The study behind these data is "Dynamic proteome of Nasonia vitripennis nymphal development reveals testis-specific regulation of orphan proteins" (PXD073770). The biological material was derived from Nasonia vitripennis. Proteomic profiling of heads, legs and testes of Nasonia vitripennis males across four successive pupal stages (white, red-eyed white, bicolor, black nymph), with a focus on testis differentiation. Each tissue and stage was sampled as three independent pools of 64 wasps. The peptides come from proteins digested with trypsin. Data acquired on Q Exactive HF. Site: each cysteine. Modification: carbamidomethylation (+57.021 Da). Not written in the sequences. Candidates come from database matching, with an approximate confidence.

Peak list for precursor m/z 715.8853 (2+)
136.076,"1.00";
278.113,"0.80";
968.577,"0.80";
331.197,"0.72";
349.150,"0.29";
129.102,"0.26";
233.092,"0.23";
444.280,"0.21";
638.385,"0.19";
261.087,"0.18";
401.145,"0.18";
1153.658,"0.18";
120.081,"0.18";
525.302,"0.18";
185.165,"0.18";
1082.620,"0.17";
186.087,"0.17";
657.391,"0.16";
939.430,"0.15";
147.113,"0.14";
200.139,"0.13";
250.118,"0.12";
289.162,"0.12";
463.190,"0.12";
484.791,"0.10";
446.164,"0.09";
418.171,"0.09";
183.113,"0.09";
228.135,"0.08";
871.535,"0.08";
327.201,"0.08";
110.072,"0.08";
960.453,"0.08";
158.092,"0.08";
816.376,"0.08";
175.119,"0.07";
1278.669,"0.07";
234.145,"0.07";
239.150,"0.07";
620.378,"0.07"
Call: YNANPTINVLPSK (confidence 0.99)
Modified residues: none
Chemical formula: C64H103N17O20
Intensity explained: 78%
Protein match: Uncharacterized protein (100123094, A0A7M7GFD3)
Taxon: Nasonia vitripennis
Neutral mass: 1429.756 Da
Stretches of unproven order: Y1-N2, P5-I7, N8-V9
Fragment assignments:
136.076,"1.00" (Imm-Y);
278.113,"0.80" (b2);
968.577,"0.80" (y9);
331.197,"0.72" (y3);
349.150,"0.29" (b3);
129.102,"0.26" (y1-H2O);
233.092,"0.23" (none);
444.280,"0.21" (y4);
638.385,"0.19" (int(PTINVL));
261.087,"0.18" (b2-NH3);
401.145,"0.18" (none);
1153.658,"0.18" (y11);
120.081,"0.18" (none);
525.302,"0.18" (int(PTINV));
185.165,"0.18" (none);
1082.620,"0.17" (y10);
186.087,"0.17" (int(NA));
657.391,"0.16" (y6);
939.430,"0.15" (none);
147.113,"0.14" (y1);
200.139,"0.13" (int(IN-CO));
250.118,"0.12" (a2);
289.162,"0.12" (none);
463.190,"0.12" (b4);
484.791,"0.10" (y9^2);
446.164,"0.09" (b4-NH3);
418.171,"0.09" (none);
183.113,"0.09" (none);
228.135,"0.08" (int(IN));
871.535,"0.08" (none);
327.201,"0.08" (int(INV));
110.072,"0.08" (none);
960.453,"0.08" (none);
158.092,"0.08" (int(NA-CO));
816.376,"0.08" (none);
175.119,"0.07" (none);
1278.669,"0.07" (none);
234.145,"0.07" (y2);
239.150,"0.07" (none);
620.378,"0.07" (none)